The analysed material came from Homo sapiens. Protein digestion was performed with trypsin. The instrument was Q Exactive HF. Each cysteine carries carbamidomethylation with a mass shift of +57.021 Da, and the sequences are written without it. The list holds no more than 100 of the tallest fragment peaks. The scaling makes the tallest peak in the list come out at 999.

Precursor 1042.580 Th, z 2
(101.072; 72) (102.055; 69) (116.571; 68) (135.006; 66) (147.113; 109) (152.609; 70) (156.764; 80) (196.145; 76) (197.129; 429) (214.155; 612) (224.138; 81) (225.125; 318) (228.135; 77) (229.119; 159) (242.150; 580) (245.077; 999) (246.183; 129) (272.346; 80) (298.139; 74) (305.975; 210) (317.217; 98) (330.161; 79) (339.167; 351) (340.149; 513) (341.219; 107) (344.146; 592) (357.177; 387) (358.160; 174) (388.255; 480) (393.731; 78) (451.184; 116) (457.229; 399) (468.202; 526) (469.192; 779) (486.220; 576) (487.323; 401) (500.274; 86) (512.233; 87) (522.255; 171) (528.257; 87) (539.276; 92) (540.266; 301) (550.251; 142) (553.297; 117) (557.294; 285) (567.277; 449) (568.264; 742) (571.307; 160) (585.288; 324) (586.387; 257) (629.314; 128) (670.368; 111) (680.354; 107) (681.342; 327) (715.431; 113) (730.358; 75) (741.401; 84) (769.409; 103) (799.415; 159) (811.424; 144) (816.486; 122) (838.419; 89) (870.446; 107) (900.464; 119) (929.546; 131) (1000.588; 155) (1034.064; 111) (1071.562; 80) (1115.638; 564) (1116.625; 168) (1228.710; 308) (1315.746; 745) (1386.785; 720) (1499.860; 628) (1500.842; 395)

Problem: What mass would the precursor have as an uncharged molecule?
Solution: 2083.145 Da, which is the difference m/z − 1.00728 multiplied by 2.

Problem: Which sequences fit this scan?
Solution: QLDEVLASIDALTEVVAAVK 99%

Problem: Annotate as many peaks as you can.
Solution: 101.07 = a1; 102.06 = immonium E; 147.11 = y1; 214.16 = a2; 224.14 = b2-H2O; 225.13 = b2-NH3; 229.12 = LD internal; 242.15 = b2; 245.08 = DE internal; 246.18 = y2; 317.22 = y3; 339.17 = b3-H2O; 340.15 = b3-NH3; 341.22 = VVAA internal; 344.15 = DEV internal; 357.18 = b3; 358.16 = LDE internal; 388.26 = y4; 457.23 = LDEV internal; 468.20 = b4-H2O; 469.19 = b4-NH3; 486.22 = b4; 487.32 = y5; 557.29 = a5; 567.28 = b5-H2O; 568.26 = b5-NH3; 585.29 = b5; 586.39 = y6; 680.35 = b6-H2O; 681.34 = b6-NH3; 715.43 = y7; 769.41 = b7; 816.49 = y8; 838.42 = b8-H2O; 1034.06 = parent-NH3^2; 1115.64 = y11; 1228.71 = y12; 1315.75 = y13; 1386.79 = y14; 1499.86 = y15

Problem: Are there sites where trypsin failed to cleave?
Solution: It has none.

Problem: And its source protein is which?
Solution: 2-Hydroxyacid oxidase 2 (HAO2, Q9NYQ3), residues 250 to 269.